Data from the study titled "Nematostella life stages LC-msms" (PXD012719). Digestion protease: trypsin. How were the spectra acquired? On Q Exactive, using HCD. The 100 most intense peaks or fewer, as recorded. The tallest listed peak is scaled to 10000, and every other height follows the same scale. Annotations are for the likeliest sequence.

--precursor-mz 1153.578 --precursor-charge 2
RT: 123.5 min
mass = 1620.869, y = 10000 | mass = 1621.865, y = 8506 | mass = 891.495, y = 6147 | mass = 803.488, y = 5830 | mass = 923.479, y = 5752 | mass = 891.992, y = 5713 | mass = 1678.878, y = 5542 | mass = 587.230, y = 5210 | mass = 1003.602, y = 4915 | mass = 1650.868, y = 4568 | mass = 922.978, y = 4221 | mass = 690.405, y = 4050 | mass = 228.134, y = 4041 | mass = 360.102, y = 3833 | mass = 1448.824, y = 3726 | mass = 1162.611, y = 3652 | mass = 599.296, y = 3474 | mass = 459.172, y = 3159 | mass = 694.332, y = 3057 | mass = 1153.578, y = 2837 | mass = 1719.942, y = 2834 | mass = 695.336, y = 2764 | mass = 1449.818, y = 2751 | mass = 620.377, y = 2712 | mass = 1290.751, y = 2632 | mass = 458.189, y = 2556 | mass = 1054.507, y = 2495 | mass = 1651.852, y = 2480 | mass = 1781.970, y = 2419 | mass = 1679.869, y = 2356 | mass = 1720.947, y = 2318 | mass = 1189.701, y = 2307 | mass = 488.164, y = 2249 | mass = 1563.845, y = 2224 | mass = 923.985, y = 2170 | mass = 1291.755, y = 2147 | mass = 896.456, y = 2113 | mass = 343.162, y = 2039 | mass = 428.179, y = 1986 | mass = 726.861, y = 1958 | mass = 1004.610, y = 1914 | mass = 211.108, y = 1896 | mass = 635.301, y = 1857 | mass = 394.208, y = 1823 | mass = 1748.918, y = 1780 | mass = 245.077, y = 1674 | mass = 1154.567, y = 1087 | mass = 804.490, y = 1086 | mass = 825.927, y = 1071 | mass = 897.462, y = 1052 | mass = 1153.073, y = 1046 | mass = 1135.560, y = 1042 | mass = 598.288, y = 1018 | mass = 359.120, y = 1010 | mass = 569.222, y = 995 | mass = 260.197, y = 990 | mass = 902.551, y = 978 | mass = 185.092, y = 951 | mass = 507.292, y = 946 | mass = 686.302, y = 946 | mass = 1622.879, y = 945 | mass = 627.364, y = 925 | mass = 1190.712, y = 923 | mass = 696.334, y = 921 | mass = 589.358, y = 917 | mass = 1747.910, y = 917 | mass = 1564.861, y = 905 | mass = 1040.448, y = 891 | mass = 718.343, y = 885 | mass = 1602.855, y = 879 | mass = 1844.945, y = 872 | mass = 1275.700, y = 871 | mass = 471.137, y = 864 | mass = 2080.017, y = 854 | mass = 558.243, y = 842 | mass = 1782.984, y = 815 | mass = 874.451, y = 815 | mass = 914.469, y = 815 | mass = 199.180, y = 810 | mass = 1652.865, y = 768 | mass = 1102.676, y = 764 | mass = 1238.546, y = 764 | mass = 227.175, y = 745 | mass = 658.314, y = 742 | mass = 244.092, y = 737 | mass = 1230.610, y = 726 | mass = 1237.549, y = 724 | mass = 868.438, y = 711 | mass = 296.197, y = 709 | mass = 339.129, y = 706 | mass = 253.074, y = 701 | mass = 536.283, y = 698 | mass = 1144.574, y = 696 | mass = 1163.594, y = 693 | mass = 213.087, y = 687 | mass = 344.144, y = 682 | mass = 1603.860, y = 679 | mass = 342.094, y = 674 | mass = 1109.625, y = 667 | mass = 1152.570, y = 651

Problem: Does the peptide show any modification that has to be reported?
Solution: Modifications to report: none.

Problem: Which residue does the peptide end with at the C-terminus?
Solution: K, that is, lysine.

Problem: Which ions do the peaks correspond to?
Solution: y2 = 260.197 | y5 = 589.358 | y6 = 690.405 | y7 = 803.488 | y8 = 902.551 | y9 = 1003.602 | y10 = 1102.676 | y11 = 1189.701 | y12 = 1290.751 | y14 = 1448.824 | y15 = 1563.845 | y16 = 1620.869 | y17 = 1719.942 | b2 = 228.134 | b3 = 343.162 | b4 = 458.189 | b5 = 587.230 | b6 = 686.302 | y16-H2O = 1602.855 | b2-NH3 = 211.108 | b5-H2O = 569.222 | p-H2O++ = 1144.574 | p++ = 1153.578 | DDE-H2O internal = 342.094 | DEV internal = 344.144 | QDD internal = 359.120 | DDE internal = 360.102 | DDEV internal = 459.172 | QDDE internal = 488.164 | y7 iso1 = 804.490 | y9 iso1 = 1004.610 | y11 iso1 = 1190.712 | y12 iso1 = 1291.755 | y14 iso1 = 1449.818 | y15 iso1 = 1564.861 | y16-H2O iso1 = 1603.860 | y16 iso1 = 1621.865 | y16 iso2 = 1622.879 | y17 iso1 = 1720.947

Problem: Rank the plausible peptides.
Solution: VQDDEVGDGTTSVTVLTSELLK
Confidence in the match: strong, 90%

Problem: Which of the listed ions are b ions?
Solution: b2, b3, b4, b5 and b6.

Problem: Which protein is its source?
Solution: T-complex protein 1 subunit beta (NEMVEDRAFT_v1g191440, A7SMT1), residues 88 to 109; number of other genes with the same peptide: 1.

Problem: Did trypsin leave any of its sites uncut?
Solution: None present.

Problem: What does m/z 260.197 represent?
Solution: Ion y2 is the peak at m/z 260.197: the last 2 residues (LK), charge 1+.